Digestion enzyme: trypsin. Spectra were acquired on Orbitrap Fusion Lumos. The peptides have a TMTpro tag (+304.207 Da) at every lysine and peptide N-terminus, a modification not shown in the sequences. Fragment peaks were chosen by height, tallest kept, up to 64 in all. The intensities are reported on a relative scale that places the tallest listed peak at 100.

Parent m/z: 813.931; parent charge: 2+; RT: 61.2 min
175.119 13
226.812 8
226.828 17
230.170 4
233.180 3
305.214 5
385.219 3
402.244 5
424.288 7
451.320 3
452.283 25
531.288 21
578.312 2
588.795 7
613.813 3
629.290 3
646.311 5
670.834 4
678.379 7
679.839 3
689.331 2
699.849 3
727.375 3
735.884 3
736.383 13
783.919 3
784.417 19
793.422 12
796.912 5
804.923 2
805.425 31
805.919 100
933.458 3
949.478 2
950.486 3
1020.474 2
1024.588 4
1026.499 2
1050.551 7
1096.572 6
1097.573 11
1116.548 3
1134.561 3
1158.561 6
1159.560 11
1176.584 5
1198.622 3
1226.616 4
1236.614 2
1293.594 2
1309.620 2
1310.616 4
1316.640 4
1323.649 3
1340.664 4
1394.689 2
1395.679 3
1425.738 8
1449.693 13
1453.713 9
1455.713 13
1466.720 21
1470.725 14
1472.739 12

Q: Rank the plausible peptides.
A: FPEFRDENIR
P(correct): 99%

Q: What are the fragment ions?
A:
175.119: y1
402.244: y3
531.288: y4
646.311: y5
949.478: y7
452.283: b1
678.379: b3
1096.572: b6
385.219: y3-NH3
629.290: y5-NH3
1158.561: y9-NH3
424.288: a1
804.923: parent-H2O^2
805.425: parent-NH3^2
305.214: whole tag

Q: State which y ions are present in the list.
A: y1, y3, y4, y5 and y7.

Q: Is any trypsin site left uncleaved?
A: The missed-cleavage count is 1, with no cut after R5.

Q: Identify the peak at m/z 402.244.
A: The peak at m/z 402.244 belongs to y3, i.e. the last 3 residues (NIR), charge 1+.

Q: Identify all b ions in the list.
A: b1, b3 and b6.